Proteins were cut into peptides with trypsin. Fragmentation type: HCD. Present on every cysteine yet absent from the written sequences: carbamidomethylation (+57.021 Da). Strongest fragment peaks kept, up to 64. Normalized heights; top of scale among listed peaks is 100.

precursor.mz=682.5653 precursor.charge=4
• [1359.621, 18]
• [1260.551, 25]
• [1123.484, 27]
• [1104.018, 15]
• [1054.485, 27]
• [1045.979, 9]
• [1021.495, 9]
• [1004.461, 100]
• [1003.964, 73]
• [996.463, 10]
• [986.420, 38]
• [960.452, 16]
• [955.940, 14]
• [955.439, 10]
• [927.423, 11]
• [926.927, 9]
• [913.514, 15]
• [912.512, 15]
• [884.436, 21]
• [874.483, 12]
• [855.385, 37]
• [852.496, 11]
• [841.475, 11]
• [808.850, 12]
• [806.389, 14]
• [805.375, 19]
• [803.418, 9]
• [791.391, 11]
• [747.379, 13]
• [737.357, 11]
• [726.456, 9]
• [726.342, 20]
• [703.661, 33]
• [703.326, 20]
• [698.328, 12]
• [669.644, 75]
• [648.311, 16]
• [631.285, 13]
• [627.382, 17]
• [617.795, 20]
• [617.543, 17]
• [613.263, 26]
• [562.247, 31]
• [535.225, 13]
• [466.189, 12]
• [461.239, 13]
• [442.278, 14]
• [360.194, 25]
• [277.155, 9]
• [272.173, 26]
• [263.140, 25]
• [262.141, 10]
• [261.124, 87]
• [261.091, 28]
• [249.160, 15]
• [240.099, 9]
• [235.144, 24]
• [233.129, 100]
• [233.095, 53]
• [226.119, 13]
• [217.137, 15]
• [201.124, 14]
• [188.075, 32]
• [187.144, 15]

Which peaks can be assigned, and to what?
233.10 = a2, 261.09 = b2, 360.19 = internal PYV, 461.24 = internal PYVT, 466.19 = y3, 535.23 = internal PGNEH, 562.25 = y8²⁺, 613.26 = y4, 617.54 = y20⁴⁺, 617.80 = y20⁴⁺ M+1, 648.31 = internal PGNEHL, 669.64 = y16³⁺, 703.33 = y17³⁺, 703.66 = y17³⁺ M+1, 726.34 = y5, 805.38 = y12²⁺, 855.39 = y6, 926.93 = y14²⁺, 927.42 = y14²⁺ M+1, 955.44 = y15²⁺, 955.94 = y15²⁺ M+1, 986.42 = y7, 1003.96 = y16²⁺, 1004.46 = y16²⁺ M+1, 1045.98 = y17-NH3²⁺, 1054.49 = y17²⁺, 1104.02 = y18²⁺, 1123.48 = y8, 1260.55 = y9, 1359.62 = y10

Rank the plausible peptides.
MEPYVTPGNEHLVHHMEIFMCR
Posterior probability: 0.99